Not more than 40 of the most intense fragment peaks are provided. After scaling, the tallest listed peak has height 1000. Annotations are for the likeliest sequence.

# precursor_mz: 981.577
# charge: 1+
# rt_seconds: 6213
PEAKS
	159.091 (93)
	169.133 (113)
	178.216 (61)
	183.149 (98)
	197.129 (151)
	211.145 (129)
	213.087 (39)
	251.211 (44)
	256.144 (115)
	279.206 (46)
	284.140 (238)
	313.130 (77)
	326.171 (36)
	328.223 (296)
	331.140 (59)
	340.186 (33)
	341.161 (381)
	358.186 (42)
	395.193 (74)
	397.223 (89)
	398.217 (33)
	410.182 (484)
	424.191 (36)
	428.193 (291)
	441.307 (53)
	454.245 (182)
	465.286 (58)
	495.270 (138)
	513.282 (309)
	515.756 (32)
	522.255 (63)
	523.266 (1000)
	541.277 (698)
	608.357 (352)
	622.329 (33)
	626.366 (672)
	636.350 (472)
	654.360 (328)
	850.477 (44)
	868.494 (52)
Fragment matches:
y3+ +PVL	328.223
y4+ +I	441.307
y8+	868.494
b2+ +IP	211.145
b3+ +W	397.223
b4+ +G	454.245
b5+ +S	541.277
b6+ +I	654.360
b8+ +PV	850.477
b5-H2O+	523.266
b6-H2O+	636.350
a2+	183.149
a5+	513.282
a6+	626.366
internal PV-CO	169.133
internal PV	197.129
internal PW-CO	256.144
internal PW	284.140
internal WGS-H2O	313.130
internal WGS	331.140
internal PWG	341.161
internal PWGS	428.193
immonium W	159.091
First choice: IPWGSIPVL [secure, 99%]
Mods: none; Elemental formula: C49H76N10O11; Matched intensity: 79%; Bonds covered: 7 of 8; Species: Homo sapiens; Measured neutral mass: 980.570 Da

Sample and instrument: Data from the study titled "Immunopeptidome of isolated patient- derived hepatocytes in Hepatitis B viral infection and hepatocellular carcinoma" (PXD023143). Derived from Homo sapiens. Recorded for this sample: extract: HLA-I bound peptides (immunoprecipitation). No digest: the peptides were measured without adding a protease. Fragmentation: HCD; instrument: Orbitrap Fusion Lumos.